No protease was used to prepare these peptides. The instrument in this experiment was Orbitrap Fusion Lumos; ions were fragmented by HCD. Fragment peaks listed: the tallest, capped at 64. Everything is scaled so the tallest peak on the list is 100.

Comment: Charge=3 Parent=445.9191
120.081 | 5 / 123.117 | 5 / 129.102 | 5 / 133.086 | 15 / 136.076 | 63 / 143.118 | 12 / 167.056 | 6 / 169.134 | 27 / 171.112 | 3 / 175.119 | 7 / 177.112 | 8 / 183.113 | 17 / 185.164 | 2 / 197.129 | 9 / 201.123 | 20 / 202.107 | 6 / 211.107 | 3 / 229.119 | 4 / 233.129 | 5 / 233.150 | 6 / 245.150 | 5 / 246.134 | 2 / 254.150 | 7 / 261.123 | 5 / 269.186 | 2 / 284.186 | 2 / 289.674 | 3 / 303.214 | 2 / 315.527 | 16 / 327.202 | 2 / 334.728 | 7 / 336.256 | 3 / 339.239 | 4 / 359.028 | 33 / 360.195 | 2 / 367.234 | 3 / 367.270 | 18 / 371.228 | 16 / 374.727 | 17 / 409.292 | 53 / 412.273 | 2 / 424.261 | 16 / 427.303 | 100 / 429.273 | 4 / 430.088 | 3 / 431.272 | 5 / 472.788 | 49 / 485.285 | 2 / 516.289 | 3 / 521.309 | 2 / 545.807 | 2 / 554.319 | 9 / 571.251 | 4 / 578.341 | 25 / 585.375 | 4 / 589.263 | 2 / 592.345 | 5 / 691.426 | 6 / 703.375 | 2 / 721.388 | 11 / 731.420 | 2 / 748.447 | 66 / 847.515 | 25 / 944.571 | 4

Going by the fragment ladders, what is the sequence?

Precursor (3+) at m/z 445.9191: neutral mass 1334.735 Da.

Start at 19.018 (water plus a proton) and follow the y series from the C-terminus:
y1 175.119: +156.101 = R
y2 303.214: +128.095 = K
y3 431.272: +128.058 = Q
y4 578.341: +147.069 = F
y5 691.426: +113.085 = L/I
y6 748.447: +57.021 = G
y7 847.515: +99.068 = V
y8 944.571: +97.056 = P
Delta (MH+ - last y): 391.17 = an unread stretch

These steps get as far as <gap 391.17>PVGLFQKR, leaving the gaps open. L stands for leucine or isoleucine, which have the same mass.

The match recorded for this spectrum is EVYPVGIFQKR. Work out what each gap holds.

391.17: EVY, 391.174 by calculation
The whole peptide comes to 1334.735 Da, against 1334.735 measured.

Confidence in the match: 0.99
Peak identities:
mz,ion
120.081,immonium F
136.076,immonium Y
143.118,internal GI-CO
169.134,internal PV-CO
171.112,internal GI
175.119,y1
197.129,internal PV
201.123,a2
211.107,b2-H2O
229.119,b2
233.129,internal YP-CO
254.150,internal PVG
261.123,internal YP
289.674,y4 2+
303.214,y2
315.527,y8 3+
360.195,internal VYP
367.234,internal PVGI
374.727,y6 2+
424.261,y7 2+
431.272,y3
472.788,y8 2+
545.807,y9-NH3 2+
554.319,y9 2+
578.341,y4
691.426,y5
731.420,y6-NH3
748.447,y6
847.515,y7
944.571,y8